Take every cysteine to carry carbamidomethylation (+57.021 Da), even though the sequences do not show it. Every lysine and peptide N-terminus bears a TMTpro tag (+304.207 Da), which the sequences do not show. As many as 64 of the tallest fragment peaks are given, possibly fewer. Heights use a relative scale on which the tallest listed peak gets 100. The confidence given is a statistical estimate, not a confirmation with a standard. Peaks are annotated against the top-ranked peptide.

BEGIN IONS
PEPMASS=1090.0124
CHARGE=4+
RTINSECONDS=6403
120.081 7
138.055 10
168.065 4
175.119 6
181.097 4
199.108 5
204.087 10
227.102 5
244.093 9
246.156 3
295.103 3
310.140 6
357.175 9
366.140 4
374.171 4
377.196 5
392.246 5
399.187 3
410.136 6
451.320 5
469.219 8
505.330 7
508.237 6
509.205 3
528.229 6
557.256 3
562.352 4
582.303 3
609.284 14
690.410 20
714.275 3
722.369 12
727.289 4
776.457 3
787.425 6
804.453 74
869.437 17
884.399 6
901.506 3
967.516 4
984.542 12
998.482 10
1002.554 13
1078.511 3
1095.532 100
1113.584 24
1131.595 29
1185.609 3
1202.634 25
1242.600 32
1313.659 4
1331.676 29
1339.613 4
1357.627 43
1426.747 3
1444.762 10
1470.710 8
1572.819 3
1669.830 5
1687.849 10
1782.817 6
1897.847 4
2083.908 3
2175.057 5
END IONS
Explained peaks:
m/z 120.081: immonium F
m/z 175.119: y1+
m/z 181.097: internal PT-H2O
m/z 199.108: internal PT
m/z 227.102: internal PE
m/z 244.093: internal QD
m/z 246.156: y2+
m/z 357.175: internal LQD
m/z 374.171: internal FPE
m/z 377.196: y3+
m/z 392.246: b1+
m/z 399.187: internal PTEA
m/z 505.330: b2+
m/z 508.237: y4+
m/z 528.229: internal PTEAE
m/z 562.352: b3+
m/z 609.284: y5+
m/z 690.410: b4+
m/z 722.369: y6+
m/z 776.457: a5+
m/z 787.425: b5-NH3+
m/z 804.453: b5+
m/z 869.437: y7+
m/z 901.506: b6+
m/z 984.542: b7-H2O+
m/z 998.482: y8+
m/z 1002.554: b7+
m/z 1078.511: y9-NH3+
m/z 1095.532: y9+
m/z 1113.584: b8-H2O+
m/z 1131.595: b8+
m/z 1185.609: b9-NH3+
m/z 1202.634: b9+
m/z 1242.600: y10+
m/z 1313.659: b10-H2O+
m/z 1331.676: b10+
m/z 1339.613: y11-H2O+
m/z 1357.627: y11+
m/z 1426.747: b11-H2O+
m/z 1444.762: b11+
m/z 1470.710: y12+
m/z 1572.819: b12+
m/z 1669.830: b13-H2O+
m/z 1687.849: b13+
m/z 1782.817: y16+
m/z 1897.847: y17+
m/z 2083.908: y19+
m/z 2175.057: b17+
Interpretation: SLGQNPTEAELQDMINEVDADGN[Ammonia-loss]GTIDFPEFLTMMAR (fair, 70%); something else (speculative, 30%)

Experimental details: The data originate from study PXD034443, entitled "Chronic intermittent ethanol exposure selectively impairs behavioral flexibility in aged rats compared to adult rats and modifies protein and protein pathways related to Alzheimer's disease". Sampled organism(s): Rattus norvegicus. Recorded for this sample: material: hippocampus; time: young adult (8 weeks old at start); tmt mix: ethanol gavage and water gavage rats; fraction: 21. Peptides were generated by digestion with trypsin. MS/MS acquired on Q Exactive HF.